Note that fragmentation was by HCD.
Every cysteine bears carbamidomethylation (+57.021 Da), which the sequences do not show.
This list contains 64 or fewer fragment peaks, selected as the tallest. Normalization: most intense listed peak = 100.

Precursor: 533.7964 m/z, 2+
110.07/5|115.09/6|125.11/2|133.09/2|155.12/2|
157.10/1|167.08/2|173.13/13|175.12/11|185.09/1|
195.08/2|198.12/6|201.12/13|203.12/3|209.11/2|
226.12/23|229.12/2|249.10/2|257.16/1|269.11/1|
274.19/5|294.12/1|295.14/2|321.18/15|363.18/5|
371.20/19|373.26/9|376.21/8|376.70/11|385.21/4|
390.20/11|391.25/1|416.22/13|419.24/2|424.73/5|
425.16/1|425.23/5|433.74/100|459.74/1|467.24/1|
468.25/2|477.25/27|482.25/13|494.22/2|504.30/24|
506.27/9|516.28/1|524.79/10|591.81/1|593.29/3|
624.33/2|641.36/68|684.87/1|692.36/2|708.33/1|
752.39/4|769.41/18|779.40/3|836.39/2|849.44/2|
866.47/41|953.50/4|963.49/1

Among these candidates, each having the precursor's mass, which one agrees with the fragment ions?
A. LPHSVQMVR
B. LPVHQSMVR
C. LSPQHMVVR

C, i.e. LSPQHMVVR.

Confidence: 99%
Identified fragments: {"110.07": "H immonium", "157.10": "internal-SP-CO", "167.08": "internal-SP-H2O", "173.13": "a2", "175.12": "y1", "185.09": "internal-SP", "198.12": "internal-PQ-CO", "201.12": "b2", "226.12": "internal-PQ", "257.16": "y2-NH3", "269.11": "internal-HM", "274.19": "y2", "321.18": "y5(2+)", "363.18": "internal-PQH", "373.26": "y3", "376.70": "y6-NH3(2+)", "385.21": "y6(2+)", "425.23": "y7-NH3(2+)", "433.74": "y7(2+)", "467.24": "internal-HMVV", "468.25": "y8-H2O(2+)", "477.25": "y8(2+)", "494.22": "internal-PQHM", "504.30": "y4", "524.79": "p-H2O(2+)", "593.29": "internal-PQHMV", "624.33": "y5-NH3", "641.36": "y5", "692.36": "internal-PQHMVV", "752.39": "y6-NH3", "769.41": "y6", "849.44": "y7-NH3", "866.47": "y7", "953.50": "y8"}